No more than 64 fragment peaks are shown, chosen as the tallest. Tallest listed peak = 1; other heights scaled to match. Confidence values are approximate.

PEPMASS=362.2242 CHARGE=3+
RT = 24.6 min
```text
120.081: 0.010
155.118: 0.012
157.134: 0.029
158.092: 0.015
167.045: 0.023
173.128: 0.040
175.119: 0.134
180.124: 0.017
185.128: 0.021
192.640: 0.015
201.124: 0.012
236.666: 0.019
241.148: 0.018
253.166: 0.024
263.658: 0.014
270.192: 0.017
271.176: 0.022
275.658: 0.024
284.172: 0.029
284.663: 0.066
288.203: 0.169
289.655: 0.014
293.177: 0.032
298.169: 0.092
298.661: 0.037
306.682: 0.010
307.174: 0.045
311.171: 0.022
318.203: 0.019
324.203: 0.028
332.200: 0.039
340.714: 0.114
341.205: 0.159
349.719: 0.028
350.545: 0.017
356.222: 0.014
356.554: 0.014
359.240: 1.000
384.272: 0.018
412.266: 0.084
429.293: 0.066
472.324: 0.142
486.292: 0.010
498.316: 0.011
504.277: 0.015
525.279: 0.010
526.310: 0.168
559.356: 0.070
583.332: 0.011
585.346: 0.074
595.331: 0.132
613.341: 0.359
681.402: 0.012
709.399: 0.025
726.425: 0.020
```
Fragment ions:
ion	m/z
y1 +R	175.12
y2 +L	288.20
y3 +A	359.24
y3 2+	180.12
y4 +L	472.32
y4 2+	236.67
y5 +S	559.36
y9 2+	486.29
b2 +LR	270.19
b4 +AA	412.27
b5 +N	526.31
b5 2+	263.66
b6 +S	613.34
b6 2+	307.17
b7 +L	726.43
y1-NH3	158.09
y2-NH3	271.18
b2-NH3	253.17
b3-NH3	324.20
b6-H2O	595.33
b6-H2O 2+	298.17
b6-NH3 2+	298.66
b7-NH3	709.40
a4	384.27
a5	498.32
a6	585.35
prec-H2O 3+	356.22
LA-CO internal	157.13
SL-CO internal	173.13
LA internal	185.13
SL internal	201.12
prec-H2O 3+ 13C	356.55
Peptide: LRAANSLALR (prob. 99%)
Mods: none
Intensity explained: 79%
Observed mass: 1083.651 Da

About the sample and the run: Fragmentation | HCD. The sample consists of synthetic peptides.